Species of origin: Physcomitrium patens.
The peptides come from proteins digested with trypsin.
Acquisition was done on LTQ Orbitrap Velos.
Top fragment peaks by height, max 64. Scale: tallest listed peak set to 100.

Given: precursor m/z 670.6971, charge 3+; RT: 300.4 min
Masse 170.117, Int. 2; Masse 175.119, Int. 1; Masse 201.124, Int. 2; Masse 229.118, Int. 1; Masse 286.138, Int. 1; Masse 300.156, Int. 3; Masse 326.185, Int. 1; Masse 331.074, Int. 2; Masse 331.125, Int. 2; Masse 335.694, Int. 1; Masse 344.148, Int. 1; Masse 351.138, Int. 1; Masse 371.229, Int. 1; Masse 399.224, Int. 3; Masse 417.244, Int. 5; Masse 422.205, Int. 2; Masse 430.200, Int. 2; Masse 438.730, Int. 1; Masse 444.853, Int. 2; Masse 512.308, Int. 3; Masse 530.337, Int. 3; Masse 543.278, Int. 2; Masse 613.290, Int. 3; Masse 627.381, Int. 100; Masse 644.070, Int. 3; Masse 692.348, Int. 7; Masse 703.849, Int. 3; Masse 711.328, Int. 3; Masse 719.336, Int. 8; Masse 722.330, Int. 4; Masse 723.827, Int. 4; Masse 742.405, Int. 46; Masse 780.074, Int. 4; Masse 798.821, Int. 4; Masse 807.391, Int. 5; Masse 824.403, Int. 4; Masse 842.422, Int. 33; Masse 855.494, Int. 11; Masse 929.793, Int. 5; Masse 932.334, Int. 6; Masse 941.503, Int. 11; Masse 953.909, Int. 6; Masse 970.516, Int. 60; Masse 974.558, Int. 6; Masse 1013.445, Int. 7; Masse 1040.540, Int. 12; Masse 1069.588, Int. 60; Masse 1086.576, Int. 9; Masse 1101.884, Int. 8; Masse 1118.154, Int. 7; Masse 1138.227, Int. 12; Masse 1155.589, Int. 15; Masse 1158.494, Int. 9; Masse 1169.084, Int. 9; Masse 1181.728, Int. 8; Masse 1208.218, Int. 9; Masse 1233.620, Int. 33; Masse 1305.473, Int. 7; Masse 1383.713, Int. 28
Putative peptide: IGEVLSNEVVDLDPILER
Certainty: high, 99%
Modifications: none
Theoretical neutral mass: 2009.0681 Da
Cleavages seen: 12 of 17
Order not shown by the fragments: I1-E3, S6-E8, L16-E17
Identified fragments:
ion	m/z
y1	175.12
y3	417.24
y4	530.34
y5	627.38
y6	742.41
y7	855.49
y8	970.52
y9	1069.59
b3	300.16
b4	399.22
b5	512.31
b8	842.42
b9	941.50
b11	1155.59
b13	1383.71
b8-H2O	824.40
a4	371.23
int. LS	201.12
int. EV	229.12
int. GEV	286.14
int. SNE	331.13
int. DLD	344.15